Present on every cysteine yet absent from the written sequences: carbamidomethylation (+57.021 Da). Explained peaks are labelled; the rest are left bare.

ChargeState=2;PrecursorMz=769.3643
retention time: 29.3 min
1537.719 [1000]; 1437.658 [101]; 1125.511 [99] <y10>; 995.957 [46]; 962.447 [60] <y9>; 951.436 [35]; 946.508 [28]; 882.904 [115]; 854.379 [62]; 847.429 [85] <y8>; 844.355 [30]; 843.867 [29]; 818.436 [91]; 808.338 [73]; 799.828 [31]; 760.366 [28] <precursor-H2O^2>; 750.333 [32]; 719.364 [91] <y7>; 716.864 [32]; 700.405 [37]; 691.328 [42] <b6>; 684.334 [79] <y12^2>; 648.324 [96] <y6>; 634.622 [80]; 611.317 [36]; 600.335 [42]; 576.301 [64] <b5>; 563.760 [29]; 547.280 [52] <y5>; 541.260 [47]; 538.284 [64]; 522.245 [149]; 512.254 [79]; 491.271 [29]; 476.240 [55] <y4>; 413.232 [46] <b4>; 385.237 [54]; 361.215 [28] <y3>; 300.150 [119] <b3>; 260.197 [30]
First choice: VAEIYDQATADSVR [0.90]
PTMs: none; Chemical formula: C65H104N18O25; Precursor mass error: -18.2 ppm; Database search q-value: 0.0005; Observed mass: 1536.714 Da; Cleavage: one end was not made by the enzyme; Order taken from the database: V1-A2, S12-R14

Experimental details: The protease here was trypsin.